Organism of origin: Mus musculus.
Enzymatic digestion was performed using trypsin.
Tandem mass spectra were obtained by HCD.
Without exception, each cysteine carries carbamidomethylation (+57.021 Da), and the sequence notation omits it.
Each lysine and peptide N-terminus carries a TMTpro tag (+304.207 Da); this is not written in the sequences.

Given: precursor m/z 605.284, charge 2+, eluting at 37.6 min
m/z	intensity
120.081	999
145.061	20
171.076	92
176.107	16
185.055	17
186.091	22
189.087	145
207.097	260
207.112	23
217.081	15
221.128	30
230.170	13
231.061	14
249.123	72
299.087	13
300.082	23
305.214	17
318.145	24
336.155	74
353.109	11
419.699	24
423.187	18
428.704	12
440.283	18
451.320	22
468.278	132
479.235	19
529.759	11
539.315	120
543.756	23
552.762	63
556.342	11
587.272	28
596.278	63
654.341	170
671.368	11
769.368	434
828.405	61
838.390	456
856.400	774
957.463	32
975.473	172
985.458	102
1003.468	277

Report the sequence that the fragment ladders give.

Precursor m/z = 605.284, charge = 2+, neutral mass = 1208.553 Da.

b ladder from the N-terminus, baseline proton = 1.007:
b1 468.278: +467.271 = Y with the terminal +304.21
b2 539.315: +71.037 = A
b3 654.341: +115.026 = D
b4 769.368: +115.027 = D
b5 856.400: +87.032 = S
b6 1003.468: +147.068 = F
Last b ion to MH+ minus water: 188.08 = a gap, perhaps S + T

Sequence with mass gaps: YADDSF[188.08].

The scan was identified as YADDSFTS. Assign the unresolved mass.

188.08: TS, 188.080 by calculation
The peptide's calculated mass is 1208.552 Da.

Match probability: 99%
Peak assignments: {"Imm-F": 120.081, "b5": 856.400, "b5-H2O": 838.390, "b4": 769.368, "b6": 1003.468, "y2": 207.097, "a6": 975.473, "b3": 654.341, "y2-H2O": 189.087, "b1": 468.278, "b2": 539.315, "b6-H2O": 985.458, "y3-H2O": 336.155, "internal FT": 249.123, "p-H2O++": 596.278, "a5": 828.405, "internal FT-CO": 221.128, "y4-H2O": 423.187, "a1": 440.283, "intact tag": 305.214, "internal DD": 231.061}